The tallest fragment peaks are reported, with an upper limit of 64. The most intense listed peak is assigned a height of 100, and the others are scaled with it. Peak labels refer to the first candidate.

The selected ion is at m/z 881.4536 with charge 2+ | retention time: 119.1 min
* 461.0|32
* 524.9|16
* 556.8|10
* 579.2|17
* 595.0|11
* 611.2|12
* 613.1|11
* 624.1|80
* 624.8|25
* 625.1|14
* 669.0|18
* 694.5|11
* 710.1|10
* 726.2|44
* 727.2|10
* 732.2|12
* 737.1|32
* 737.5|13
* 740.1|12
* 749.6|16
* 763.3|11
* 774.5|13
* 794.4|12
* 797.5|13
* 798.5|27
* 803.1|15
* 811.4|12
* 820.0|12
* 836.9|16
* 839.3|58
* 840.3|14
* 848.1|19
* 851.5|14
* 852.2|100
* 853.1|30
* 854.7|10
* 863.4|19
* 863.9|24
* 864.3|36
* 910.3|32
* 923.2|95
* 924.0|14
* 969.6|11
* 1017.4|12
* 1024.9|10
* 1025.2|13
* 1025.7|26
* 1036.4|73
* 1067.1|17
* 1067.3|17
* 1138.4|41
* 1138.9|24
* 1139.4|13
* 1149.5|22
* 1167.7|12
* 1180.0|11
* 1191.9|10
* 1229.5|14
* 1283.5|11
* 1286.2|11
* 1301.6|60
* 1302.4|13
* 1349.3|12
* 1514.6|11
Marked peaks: {"y4": 461.0, "y5": 624.1, "y6": 737.1, "y7": 852.2, "y8": 923.2, "y9": 1036.4, "y10": 1149.5, "b6": 613.1, "b7": 726.2, "b8": 839.3, "b9": 910.3, "b11": 1138.4, "b12": 1301.6, "b12-H2O": 1283.5, "b7 M+1": 727.2, "b8 M+1": 840.3, "y7 M+1": 853.1, "y8 M+1": 924.0, "b12 M+1": 1302.4}
Candidate sequences:
1. ADLLEAIIADIYGDNR: 99%
Formula: C77H124N20O27
Matched intensity: 53%
Measured neutral mass: 1760.893 Da
Order not shown by the fragments: A1-A6, G13-R16

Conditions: Organism(s): Rhizobium cf. leguminosarum. The sample: material: whole cell lysate; treatment: sulfoquinovose. Proteins were cut into peptides with trypsin. The fragmentation method was CID, and the measurements were made on LTQ Orbitrap Elite. Expect fragment mass errors of up to 0.5 m/z.